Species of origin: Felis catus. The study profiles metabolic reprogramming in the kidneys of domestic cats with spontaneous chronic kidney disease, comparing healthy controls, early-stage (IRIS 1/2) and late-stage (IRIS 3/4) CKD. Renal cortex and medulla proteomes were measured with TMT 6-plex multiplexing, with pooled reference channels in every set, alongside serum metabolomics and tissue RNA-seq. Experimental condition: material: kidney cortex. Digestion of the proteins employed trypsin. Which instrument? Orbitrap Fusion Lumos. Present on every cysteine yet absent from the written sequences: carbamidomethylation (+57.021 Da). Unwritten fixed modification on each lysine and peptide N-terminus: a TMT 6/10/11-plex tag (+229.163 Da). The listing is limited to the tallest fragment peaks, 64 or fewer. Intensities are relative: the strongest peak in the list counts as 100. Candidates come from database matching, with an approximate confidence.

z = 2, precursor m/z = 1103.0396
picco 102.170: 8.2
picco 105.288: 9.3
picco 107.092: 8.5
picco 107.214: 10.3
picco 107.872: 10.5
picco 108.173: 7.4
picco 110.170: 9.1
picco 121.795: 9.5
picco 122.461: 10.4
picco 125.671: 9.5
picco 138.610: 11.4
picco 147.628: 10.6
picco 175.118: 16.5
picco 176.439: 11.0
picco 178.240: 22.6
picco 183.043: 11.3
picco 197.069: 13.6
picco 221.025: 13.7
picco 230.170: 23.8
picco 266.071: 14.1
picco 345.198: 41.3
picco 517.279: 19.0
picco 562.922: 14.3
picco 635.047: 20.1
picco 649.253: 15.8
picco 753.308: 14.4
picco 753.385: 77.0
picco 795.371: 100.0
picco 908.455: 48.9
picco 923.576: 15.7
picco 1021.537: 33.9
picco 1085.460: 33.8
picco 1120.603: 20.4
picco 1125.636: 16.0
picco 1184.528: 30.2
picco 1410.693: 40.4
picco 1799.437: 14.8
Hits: {"DATYDLIVGCDGAYSTVR": "strong, 90%"}
Modified residues: only the fixed ones | Calculated monoisotopic mass: 2204.0622 Da | Backbone bonds with an ion: 8 of 17 | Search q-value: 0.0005 | Neutral mass: 2204.065 Da
Labelled peaks:
175.12 y1
230.17 whole tag
345.20 b1
517.28 b3
753.39 y7
795.37 b5
908.46 b6
1021.54 b7
1085.46 y10
1120.60 b8
1184.53 y11
1410.69 y13